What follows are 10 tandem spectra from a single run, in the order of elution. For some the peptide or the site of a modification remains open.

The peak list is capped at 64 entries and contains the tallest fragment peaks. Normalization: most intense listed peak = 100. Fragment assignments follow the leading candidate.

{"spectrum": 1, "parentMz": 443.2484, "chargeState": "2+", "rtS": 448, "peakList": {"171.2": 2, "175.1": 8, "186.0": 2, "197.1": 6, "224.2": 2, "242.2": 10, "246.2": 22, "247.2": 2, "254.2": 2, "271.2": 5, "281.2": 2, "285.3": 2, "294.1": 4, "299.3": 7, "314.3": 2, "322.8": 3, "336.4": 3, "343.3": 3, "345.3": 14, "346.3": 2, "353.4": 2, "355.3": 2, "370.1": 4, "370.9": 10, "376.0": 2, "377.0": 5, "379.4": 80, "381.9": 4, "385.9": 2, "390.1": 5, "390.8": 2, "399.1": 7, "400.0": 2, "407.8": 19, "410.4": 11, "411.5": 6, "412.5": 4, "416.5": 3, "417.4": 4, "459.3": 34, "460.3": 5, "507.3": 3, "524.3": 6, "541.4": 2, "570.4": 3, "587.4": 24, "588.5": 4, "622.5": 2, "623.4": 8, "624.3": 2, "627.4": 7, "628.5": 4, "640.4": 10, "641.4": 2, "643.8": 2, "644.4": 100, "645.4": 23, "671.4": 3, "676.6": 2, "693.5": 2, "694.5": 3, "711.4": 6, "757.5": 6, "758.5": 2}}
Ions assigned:
ion	m/z
y6	644.4
y7²⁺	379.4
y4	459.3
y5	587.4
y6 13C	645.4
y2	246.2
y8²⁺	407.8
y3	345.3
b5-NH3	410.4
b3	242.2
b7	640.4
b7-NH3	623.4
y1	175.1
y6-NH3	627.4
b4	299.3
y7	757.5
b8	711.4
b6-NH3	524.3
y4 13C	460.3
y5 13C	588.5
y6-NH3 13C	628.5
b8-NH3	694.5
y5-NH3	570.4
b4-H2O	281.2
y7 13C	758.5
b6	541.4
b7 13C	641.4
b8-H2O	693.5
b7-NH3 13C	624.3
b3-H2O	224.2
Candidates:
1) AGLGQNVAR (prob. 99%)

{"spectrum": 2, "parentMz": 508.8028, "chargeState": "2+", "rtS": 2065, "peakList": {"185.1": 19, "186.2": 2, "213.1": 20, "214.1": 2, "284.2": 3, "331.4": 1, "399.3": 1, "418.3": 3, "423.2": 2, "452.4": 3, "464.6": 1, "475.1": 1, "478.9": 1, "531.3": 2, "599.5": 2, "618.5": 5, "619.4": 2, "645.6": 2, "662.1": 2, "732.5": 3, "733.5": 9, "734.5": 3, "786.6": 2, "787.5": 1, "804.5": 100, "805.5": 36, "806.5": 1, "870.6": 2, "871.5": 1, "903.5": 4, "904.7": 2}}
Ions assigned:
ion	m/z
y8	804.5
y8 13C	805.5
b2	213.1
a2	185.1
y7	733.5
y6	618.5
y9	903.5
y4	418.3
b3	284.2
y7 13C	734.5
y9²⁺	452.4
y9 13C	904.7
b9	870.6
y6 13C	619.4
b4	399.3
b9 13C	871.5
Candidates:
1) IVADSLSAIK (prob. 99%)

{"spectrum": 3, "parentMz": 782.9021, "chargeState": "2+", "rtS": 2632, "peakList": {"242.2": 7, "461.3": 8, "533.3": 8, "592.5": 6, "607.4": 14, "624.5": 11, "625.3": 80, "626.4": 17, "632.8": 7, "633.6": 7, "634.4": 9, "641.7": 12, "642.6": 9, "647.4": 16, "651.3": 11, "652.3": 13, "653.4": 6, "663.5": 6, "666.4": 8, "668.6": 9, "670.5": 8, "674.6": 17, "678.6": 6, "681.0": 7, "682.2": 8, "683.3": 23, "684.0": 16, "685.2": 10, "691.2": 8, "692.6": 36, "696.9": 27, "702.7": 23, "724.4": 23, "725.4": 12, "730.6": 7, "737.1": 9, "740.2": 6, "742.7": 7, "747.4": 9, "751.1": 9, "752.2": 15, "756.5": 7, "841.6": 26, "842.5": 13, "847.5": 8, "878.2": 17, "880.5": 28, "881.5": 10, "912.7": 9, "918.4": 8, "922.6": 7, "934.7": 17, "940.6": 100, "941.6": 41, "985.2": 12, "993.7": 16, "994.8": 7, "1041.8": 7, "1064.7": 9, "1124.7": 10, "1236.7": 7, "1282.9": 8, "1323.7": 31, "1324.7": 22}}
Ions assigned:
ion	m/z
b9	940.6
y6	625.3
b9 13C	941.6
b14²⁺	692.6
y13	1323.7
y8	880.5
b8	841.6
y7	724.4
y13 13C	1324.7
y6 13C	626.4
y9	993.7
y6-H2O	607.4
b8 13C	842.5
y7 13C	725.4
y8 13C	881.5
b11	1124.7
y10	1064.7
b9-H2O	922.6
b2	242.2
y9 13C	994.8
y12	1236.7
Candidates:
1) LQSGDALRVPSGTTY (prob. 99%)

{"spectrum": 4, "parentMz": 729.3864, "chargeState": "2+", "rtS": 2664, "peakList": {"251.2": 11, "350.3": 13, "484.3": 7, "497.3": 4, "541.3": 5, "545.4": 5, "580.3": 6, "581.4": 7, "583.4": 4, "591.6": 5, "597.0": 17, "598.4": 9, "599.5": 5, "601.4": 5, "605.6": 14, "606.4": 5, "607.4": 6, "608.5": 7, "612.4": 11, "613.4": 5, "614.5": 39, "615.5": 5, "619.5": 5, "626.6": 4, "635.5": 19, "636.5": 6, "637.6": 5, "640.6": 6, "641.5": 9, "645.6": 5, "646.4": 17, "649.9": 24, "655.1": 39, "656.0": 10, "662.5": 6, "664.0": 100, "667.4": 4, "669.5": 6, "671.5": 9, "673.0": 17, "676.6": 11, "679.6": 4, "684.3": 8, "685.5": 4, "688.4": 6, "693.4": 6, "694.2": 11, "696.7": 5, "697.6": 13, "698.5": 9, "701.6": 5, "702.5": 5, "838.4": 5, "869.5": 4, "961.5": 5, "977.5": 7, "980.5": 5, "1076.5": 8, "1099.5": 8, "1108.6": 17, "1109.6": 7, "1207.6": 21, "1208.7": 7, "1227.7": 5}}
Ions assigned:
ion	m/z
b11²⁺ or y11-H2O²⁺	664.0
b11-H2O²⁺	655.1
b10²⁺	614.5
y10	1207.6
y9	1108.6
y11²⁺	673.0
b3	350.3
b2	251.2
b5	612.4
b9	1099.5
y9 13C	1109.6
y10 13C	1208.7
y8	961.5
b10	1227.7
b5 13C	613.4
b7	869.5
b4	497.3
Candidates:
1) IHVFDKETEQVI (prob. 99%)

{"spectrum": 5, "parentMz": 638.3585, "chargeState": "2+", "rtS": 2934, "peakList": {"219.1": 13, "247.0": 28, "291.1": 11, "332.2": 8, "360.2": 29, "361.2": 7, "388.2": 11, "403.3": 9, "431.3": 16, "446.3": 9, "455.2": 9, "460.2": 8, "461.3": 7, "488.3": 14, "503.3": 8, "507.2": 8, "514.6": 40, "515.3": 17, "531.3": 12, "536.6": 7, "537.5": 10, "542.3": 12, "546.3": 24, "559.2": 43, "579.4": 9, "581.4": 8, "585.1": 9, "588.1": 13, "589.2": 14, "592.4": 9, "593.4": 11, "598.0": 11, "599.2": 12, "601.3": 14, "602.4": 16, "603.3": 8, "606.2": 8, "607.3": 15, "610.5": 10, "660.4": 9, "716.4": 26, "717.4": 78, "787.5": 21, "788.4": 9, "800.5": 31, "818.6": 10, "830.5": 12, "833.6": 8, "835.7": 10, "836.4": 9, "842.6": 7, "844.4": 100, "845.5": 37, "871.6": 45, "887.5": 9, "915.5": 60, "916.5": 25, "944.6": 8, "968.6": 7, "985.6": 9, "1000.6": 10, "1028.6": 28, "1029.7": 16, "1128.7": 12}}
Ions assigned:
ion	m/z
y8	844.4
y9	915.5
b6	559.2
y10²⁺	514.6
y8 13C	845.5
b3	360.2
y10	1028.6
b2	247.0
y6	716.4
y9 13C	916.5
y7	787.5
y10 13C	1029.7
b4	431.3
y5	601.3
b5	488.3
a2	219.1
a6	531.3
b11	1128.7
y3	388.2
b10	1000.6
b9	887.5
a4	403.3
a3	332.2
a5	460.2
b3 13C	361.2
Candidates:
1) VFLAGADNVLQK via the M+1 peak (prob. 99%)

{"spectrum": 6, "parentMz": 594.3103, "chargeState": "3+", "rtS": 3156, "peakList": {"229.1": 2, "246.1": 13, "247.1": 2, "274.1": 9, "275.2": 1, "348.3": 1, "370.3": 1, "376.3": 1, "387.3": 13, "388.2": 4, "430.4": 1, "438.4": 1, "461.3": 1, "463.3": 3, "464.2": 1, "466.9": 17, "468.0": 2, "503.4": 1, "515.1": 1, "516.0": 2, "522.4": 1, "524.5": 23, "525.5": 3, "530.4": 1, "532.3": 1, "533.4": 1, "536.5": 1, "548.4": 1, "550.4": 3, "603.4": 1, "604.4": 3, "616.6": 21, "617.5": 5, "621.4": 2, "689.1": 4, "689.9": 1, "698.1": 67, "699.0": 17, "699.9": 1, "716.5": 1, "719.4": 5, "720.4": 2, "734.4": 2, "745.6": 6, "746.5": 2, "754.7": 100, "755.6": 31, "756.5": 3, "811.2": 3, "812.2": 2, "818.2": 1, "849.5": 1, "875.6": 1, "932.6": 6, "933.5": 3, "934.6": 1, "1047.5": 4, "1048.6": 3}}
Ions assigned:
ion	m/z
y14²⁺	754.7
y13²⁺	698.1
y10²⁺	524.5
y12²⁺	616.6
y9²⁺	466.9
b3	387.3
a2	246.1
b2	274.1
y9	932.6
y6	719.4
b3 13C	388.2
y10	1047.5
y9 13C	933.5
y5	604.4
y15²⁺	811.2
y10 13C	1048.6
b4	550.4
y6 13C	720.4
Candidates:
1) C(cam)LLYALN(deam)GGVDEVTKK (prob. 99%)

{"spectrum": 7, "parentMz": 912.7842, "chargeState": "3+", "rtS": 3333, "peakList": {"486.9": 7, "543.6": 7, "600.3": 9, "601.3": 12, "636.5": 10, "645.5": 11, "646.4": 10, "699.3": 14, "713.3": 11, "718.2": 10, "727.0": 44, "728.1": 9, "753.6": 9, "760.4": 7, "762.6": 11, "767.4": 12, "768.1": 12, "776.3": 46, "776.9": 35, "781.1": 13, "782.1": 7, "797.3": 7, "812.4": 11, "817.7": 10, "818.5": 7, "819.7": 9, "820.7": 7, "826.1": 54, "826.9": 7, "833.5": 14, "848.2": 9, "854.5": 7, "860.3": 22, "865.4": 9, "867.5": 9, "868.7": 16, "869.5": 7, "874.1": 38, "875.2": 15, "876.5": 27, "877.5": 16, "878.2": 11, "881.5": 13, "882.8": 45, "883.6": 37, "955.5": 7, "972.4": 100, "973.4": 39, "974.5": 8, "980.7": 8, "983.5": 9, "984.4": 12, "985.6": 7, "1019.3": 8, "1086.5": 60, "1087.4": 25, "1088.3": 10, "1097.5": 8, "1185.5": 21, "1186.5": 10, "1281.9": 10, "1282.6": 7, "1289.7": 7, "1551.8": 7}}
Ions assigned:
ion	m/z
y8	972.4
y9	1086.5
b16²⁺	826.1
b15²⁺	776.3
b17²⁺	882.8
b14²⁺	727.0
y8 13C	973.4
b17-H2O²⁺	874.1
y9 13C	1087.4
y10	1185.5
b7	699.3
b15-H2O²⁺	767.4
b13²⁺	645.5
y10 13C	1186.5
b24²⁺	1281.9
b13-H2O²⁺	636.5
b9	867.5
b6	600.3
y18²⁺	1019.3
y8²⁺	486.9
y6	760.4
y8-NH3	955.5
b13	1289.7
y9²⁺	543.6
b15	1551.8
Candidates:
1) SGDALRVPAGTTYYVVNPDNDENLR (prob. 99%)

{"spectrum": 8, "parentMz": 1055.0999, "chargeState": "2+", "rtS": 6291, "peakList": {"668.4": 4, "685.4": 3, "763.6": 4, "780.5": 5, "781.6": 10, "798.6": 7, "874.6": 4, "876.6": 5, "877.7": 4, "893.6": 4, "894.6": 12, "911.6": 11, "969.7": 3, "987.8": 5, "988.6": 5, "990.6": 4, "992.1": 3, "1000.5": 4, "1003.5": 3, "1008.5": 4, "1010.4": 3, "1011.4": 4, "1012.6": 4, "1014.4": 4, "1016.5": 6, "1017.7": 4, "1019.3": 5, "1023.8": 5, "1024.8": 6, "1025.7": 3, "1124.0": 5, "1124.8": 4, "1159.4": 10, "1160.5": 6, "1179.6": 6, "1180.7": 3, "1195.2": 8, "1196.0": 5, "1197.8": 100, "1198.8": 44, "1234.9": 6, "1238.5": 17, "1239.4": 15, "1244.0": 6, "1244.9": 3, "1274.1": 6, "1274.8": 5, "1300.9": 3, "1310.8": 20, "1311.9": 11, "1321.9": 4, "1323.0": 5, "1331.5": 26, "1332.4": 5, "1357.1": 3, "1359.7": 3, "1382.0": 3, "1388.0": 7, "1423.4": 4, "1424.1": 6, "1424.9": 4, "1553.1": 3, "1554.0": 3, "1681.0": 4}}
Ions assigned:
ion	m/z
y11	1197.8
y11 13C	1198.8
y12	1310.8
b8-NH3	894.6
y12 13C	1311.9
b8	911.6
b7-NH3	781.6
b7	798.6
b11	1234.9
b7-H2O	780.5
y9	987.8
b8-H2O	893.6
y8	874.6
b6-NH3	668.4
b9-H2O	990.6
y15	1681.0
y14 13C	1554.0
y14	1553.1
y9-H2O	969.7
b6	685.4
Candidates:
1) ISNIQELLPILEQVVQSGK via the M+1 peak (prob. 90%)

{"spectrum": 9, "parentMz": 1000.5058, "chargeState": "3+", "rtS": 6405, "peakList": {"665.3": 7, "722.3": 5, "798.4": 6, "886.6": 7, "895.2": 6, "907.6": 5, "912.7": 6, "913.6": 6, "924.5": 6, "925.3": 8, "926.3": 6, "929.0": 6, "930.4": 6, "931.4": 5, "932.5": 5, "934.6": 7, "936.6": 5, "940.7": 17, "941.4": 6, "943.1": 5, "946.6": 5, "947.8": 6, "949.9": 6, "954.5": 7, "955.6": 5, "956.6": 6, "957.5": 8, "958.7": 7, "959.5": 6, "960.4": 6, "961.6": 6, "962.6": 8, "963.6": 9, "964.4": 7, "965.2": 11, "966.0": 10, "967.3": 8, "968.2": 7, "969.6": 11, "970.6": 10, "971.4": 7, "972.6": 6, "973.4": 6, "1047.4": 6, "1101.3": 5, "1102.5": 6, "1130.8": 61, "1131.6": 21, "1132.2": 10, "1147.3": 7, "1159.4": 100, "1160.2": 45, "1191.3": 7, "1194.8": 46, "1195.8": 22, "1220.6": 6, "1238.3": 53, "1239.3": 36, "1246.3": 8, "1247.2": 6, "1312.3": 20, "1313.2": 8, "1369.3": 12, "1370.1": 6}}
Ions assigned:
ion	m/z
y21²⁺	1159.4
y20²⁺	1130.8
y23²⁺	1238.3
y22²⁺	1194.8
y16²⁺	940.7
b18-H2O²⁺	963.6
y6	798.4
Candidates:
1) VYNFSAGPAVLPEEVLKEAADEMLDYK via the M+1 peak (prob. 80%)
2) VYN(deam)FSAGPAVLPEEVLKEAADEMLDYK (prob. 5%)
3) something else (prob. 15%)
Either deamidation, or the instrument picked a heavier isotope.

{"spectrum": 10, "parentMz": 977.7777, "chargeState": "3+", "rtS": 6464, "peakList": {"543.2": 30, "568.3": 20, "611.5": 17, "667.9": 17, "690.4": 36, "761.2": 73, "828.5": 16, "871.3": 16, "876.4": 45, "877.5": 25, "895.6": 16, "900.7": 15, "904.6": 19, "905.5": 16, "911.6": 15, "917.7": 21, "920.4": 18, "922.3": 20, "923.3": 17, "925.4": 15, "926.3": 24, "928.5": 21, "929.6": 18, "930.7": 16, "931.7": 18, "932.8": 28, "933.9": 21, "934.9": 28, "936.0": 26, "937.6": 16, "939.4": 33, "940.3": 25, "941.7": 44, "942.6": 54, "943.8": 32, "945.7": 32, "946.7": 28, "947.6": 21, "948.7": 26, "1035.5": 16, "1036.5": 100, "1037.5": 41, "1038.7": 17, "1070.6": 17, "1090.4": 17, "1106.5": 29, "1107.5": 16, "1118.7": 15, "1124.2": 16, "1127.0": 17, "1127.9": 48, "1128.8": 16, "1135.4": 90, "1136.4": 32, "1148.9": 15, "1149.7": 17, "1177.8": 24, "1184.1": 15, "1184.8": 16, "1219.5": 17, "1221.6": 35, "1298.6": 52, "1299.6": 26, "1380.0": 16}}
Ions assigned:
ion	m/z
y9	1036.5
y10	1135.4
y7 or b14²⁺	761.2
y11	1298.6
y8	876.4
y9 13C	1037.5
y6	690.4
b11	1221.6
y25³⁺ or b17-H2O²⁺	939.4
y10 13C	1136.4
y5	543.2
b10	1106.5
y11 13C	1299.6
b17²⁺	948.7
y8 13C	877.5
y21²⁺	1177.8
b8	922.3
y10²⁺	568.3
y16-H2O²⁺ or b8-H2O	904.6
b11²⁺	611.5
b12²⁺	667.9
y24²⁺	1380.0
b9	1035.5
b10 13C	1107.5
Candidates:
1) N(deam)GEEFSKELADLADLYVC(cam)DAFGSSHR (prob. 90%)

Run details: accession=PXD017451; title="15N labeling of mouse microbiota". Experimental condition: organism: Mus musculus gut microbiota; material: stool; treatment: 15N-labelled diet; mixture: labelled sample plus unlabelled day 0 reference. Proteins were digested with trypsin. Data were collected with CID fragmentation on LTQ Orbitrap Elite. Fragment tolerance: 0.5 m/z.